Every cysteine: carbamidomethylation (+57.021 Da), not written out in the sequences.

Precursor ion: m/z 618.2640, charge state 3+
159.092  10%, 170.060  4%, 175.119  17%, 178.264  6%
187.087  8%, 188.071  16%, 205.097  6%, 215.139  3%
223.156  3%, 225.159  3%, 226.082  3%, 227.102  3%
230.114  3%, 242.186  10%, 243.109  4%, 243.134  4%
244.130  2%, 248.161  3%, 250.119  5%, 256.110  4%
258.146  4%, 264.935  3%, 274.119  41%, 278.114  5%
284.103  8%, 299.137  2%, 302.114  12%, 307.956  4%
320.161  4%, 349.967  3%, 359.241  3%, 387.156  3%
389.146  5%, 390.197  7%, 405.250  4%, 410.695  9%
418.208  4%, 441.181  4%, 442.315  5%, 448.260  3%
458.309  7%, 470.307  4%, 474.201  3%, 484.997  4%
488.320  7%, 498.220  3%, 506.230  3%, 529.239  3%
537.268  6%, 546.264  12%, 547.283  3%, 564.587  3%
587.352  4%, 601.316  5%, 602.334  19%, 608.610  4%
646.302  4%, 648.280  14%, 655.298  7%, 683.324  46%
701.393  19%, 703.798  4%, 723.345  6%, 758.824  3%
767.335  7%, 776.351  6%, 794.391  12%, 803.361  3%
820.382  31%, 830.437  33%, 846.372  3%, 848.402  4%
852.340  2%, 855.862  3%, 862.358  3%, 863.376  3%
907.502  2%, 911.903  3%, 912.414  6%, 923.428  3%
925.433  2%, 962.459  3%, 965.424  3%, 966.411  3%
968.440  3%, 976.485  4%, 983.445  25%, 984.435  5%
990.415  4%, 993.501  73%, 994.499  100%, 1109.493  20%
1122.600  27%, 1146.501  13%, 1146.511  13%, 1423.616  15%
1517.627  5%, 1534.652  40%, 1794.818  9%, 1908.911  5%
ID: DWQNYYYHHQQDR - 0.99
Modified residues: none
Elemental formula: C83H105N25O25
Share of listed intensity explained: 33%
Bonds covered: 9 of 12
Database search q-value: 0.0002
Protein: Heterogeneous nuclear ribonucleoprotein U-like protein 2 (Hnrnpul2, Q00PI9)
Location: 719-731
Organism: Mus musculus
Precursor neutral mass: 1851.770 Da
Order not shown by the fragments: D1-W2, N4-Y5, Q11-D12
Matched peaks:
imm. W	159.092
y1	175.119
a2	274.119
b2-18	284.103
b2	302.114
y6^2	410.695
y3	418.208
internal NYY	441.181
y4-17	529.239
y4	546.264
y5	683.324
y10-17^2	703.798
y11-18^2	767.335
y6-17	803.361
y6	820.382
b6-18	852.340
y7-17	966.411
y7	983.445
y8	1146.511
y10	1423.616
y11-17	1534.652

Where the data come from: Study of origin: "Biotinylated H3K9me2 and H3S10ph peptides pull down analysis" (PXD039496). Source organism: Mus musculus. Sample conditions: strain: EGFP-SSC cell line; material: spermatogonial stem cell lysate; time: 48 h differentiation co-culture; extract: biotin-streptavidin peptide pull-down, on-bead digest. Proteins were subjected to digestion with trypsin. Instrument = Orbitrap Fusion Lumos. Fragment peaks have been charge-reduced to 1+ wherever their charge could be determined.